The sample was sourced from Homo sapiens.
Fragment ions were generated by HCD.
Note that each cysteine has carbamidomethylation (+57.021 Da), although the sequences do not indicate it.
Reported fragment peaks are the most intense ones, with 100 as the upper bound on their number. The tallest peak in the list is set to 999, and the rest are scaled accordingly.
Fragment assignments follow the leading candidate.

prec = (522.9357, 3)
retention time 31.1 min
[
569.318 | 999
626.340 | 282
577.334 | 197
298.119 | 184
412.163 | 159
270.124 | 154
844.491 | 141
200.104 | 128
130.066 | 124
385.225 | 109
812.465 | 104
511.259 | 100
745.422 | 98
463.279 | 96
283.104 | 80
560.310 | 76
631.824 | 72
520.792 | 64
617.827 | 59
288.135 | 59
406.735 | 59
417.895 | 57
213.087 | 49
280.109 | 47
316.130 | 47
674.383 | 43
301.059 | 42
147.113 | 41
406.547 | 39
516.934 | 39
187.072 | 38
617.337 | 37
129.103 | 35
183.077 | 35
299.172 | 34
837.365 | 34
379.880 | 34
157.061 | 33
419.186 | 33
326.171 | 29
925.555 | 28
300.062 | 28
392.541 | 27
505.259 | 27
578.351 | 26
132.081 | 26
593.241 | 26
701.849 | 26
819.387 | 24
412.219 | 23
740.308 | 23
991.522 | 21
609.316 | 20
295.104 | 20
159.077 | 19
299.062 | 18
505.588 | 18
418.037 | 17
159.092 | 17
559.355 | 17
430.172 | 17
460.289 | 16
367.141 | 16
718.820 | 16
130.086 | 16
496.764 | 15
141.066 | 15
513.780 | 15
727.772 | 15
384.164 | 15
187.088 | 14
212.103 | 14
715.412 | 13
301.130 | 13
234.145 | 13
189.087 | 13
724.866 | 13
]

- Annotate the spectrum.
  147.113: y1 +K; 578.351: y5; 715.412: y6 +H; 812.465: y7 +P; 406.735: y7++; 925.555: y8 +L; 463.279: y8++; 520.792: y9++ +D; 569.318: y10++ +P; 379.880: y10+++; 626.340: y11++ +N; 417.895: y11+++; 316.130: b2 +EW; 430.172: b3 +N; 129.103: y1-H2O; 130.086: y1-NH3; 560.310: y10-H2O++; 617.337: y11-H2O++; 617.827: y11-NH3++; 298.119: b2-H2O; 412.163: b3-H2O; 701.849: b12-H2O++; 288.135: a2; 516.934: parent-H2O+++; 212.103: int. NP; 213.087: int. PD; 301.130: int. WN; 326.171: int. PDL; 159.092: immonium W

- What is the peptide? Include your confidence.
  1) EWNPDLPHTTTKK, very strong